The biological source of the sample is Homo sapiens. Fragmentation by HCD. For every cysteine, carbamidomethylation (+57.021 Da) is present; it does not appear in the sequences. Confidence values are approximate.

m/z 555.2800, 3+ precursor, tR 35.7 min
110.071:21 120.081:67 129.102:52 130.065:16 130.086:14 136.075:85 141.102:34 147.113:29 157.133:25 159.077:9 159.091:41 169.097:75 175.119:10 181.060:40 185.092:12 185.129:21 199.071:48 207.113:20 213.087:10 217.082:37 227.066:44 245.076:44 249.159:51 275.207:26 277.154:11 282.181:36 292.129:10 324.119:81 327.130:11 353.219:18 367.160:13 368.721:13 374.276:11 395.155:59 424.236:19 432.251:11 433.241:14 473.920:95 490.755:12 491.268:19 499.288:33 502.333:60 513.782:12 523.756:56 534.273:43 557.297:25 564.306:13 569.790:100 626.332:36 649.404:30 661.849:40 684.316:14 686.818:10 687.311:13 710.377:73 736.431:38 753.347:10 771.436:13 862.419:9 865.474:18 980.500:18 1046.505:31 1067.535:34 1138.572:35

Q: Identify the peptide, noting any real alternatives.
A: EDPAIASDESFGAVKK, probability 90%

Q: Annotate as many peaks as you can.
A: y11^2 = 569.790, y14^3 = 473.920, b3-H2O = 324.119, int PA = 169.097, y14^2 = 710.377, immonium F = 120.081, y5 = 502.333, b4-H2O = 395.155, y1-H2O = 129.102, b2-H2O = 227.066, b2 = 245.076, y10^2 = 534.273, y13^2 = 661.849, y7 = 736.431, a2 = 217.082, y12^2 = 626.332, int PAI = 282.181, y11 = 1138.572, y10 = 1067.535, int PA-CO = 141.102, y6 = 649.404, y1 = 147.113, y2 = 275.207, int AI-CO = 157.133, int AI = 185.129, y8-H2O^2 = 424.236, y9 = 980.500, int PAIA = 353.219, y8 = 865.474, y1-NH3 = 130.086, y8^2 = 433.241, b7 = 684.316, y7^2 = 368.721, int DP-CO = 185.092, y9^2 = 490.755, y3 = 374.276, int SFG = 292.129, int DP = 213.087, int AS = 159.077